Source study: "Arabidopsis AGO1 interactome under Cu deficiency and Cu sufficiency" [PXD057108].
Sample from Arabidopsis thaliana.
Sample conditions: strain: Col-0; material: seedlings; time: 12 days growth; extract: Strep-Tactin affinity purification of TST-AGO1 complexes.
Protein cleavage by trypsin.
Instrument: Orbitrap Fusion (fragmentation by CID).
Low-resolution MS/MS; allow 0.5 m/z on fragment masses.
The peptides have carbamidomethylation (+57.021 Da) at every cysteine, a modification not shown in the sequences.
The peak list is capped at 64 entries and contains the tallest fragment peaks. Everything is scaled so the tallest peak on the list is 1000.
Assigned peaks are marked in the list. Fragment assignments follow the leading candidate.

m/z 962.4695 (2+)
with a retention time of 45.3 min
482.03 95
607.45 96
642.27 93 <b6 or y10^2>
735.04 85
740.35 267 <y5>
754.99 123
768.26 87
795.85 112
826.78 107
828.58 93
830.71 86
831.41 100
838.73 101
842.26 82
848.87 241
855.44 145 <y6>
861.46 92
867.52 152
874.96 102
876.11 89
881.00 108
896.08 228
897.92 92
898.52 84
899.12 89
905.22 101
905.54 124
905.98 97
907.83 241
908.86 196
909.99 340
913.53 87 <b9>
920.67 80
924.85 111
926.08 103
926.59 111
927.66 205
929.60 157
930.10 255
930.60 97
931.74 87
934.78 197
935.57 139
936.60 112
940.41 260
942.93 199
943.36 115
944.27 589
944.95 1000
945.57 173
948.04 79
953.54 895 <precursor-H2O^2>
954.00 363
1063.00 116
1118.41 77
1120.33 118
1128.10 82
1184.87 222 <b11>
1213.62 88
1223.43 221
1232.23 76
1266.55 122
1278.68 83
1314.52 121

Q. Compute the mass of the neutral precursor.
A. M = (m/z − 1.00728) × 2 = 1922.924 Da.

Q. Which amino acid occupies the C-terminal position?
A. Arginine, symbol R.

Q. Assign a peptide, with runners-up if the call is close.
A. ELATLNGTIRDEEFCR (prob. 99%)